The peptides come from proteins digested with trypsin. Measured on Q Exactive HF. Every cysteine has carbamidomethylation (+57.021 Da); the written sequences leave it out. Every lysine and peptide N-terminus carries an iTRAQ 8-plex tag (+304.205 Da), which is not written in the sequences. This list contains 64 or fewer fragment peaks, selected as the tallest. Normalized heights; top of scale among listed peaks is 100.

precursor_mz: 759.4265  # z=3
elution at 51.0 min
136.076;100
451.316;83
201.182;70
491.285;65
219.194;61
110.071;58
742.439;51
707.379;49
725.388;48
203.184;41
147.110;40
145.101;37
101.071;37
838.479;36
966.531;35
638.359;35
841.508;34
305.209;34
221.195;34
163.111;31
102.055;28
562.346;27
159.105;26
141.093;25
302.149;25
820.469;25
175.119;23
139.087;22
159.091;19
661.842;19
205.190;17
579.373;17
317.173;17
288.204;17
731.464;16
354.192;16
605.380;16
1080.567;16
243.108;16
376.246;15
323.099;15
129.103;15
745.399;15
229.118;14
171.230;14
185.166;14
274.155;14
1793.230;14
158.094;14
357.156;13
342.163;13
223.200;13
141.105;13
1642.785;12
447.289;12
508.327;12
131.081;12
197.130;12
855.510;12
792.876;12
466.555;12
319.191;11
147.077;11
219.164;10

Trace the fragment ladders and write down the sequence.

The precursor is at m/z 759.4265, its charge is 3+, and its neutral mass is 2275.258 Da.

y series | from C-terminus | start H2O + H+ (19.018):
y1 451.316: +432.298 = K(+304.21)
y2 579.373: +128.057 = Q
y3 742.439: +163.066 = Y
y4 841.508: +99.069 = V
Remaining mass between the last y ion and MH+: 1434.76 = a stretch of undetermined residues

The b series is read from the N-terminus and starts from a proton (1.007):
b1 491.285: +490.278 = W with the terminal +304.21
b2 638.359: +147.074 = F
b3 725.388: +87.029 = S
b4 838.479: +113.091 = L/I
b5 966.531: +128.052 = Q
b6 1080.567: +114.036 = N

From b 1080.567, y 841.508 and the neutral mass: 355.20 = a stretch of undetermined residues

Together the steps give WFSLQN[gap 355.20]VYQK, with each open stretch written as its mass. Read L as L or I.

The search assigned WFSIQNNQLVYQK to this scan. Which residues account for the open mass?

355.20 = NQL (calculated 355.186)
The peptide's calculated mass is 2275.257 Da.

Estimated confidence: almost certain
Assignments:
| m/z | ion |
|---|---|
| 451.316 | y1 |
| 579.373 | y2 |
| 742.439 | y3 |
| 841.508 | y4 |
| 491.285 | b1 |
| 638.359 | b2 |
| 725.388 | b3 |
| 838.479 | b4 |
| 966.531 | b5 |
| 1080.567 | b6 |
| 562.346 | y2-NH3 |
| 707.379 | b3-H2O |
| 820.469 | b4-H2O |
| 101.071 | immonium Q |
| 136.076 | immonium Y |
| 159.091 | immonium W |
| 305.209 | whole tag |